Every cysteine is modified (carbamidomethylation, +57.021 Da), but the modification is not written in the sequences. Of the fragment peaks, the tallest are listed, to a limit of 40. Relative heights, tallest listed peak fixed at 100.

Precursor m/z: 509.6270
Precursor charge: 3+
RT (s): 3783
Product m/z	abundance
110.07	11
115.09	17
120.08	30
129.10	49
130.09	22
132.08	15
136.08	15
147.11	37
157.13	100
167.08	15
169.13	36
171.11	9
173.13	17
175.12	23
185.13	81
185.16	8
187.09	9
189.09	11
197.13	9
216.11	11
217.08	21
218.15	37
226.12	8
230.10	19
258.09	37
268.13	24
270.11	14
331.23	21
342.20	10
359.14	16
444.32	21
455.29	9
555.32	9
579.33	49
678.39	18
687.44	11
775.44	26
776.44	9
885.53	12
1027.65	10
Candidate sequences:
#1 ALVPCTPTGSVILAK: 99%
Mods: only the fixed ones | Formula: C68H119N17O20S | Error: +3.5 ppm | Explained intensity: 46% | Backbone bonds with an ion: 7 of 14 | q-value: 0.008 | Precursor neutral mass: 1525.859 Da | Order taken from the database: A1-L2, V3-T6, P7-T8, G9-V11
Fragment annotation: a2+ (157.13); b2+ (185.13); y1-H2O+ (129.10); y1+ (147.11); y2+ (218.15); y1-NH3+ (130.09); y3+ (331.23); y4+ (444.32); PCT internal (359.14); y9+ (885.53); y7+ (687.44); PTGSVI internal (555.32)

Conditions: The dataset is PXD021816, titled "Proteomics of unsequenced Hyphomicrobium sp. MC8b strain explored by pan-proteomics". The specimen is from Hyphomicrobium sp. MC8b. Sample conditions: strain: MC8b; material: cells; medium: mineral minimal medium; time: exponential phase; genome: PRJEB40967. Protein cleavage by trypsin. Instrument | Q Exactive HF.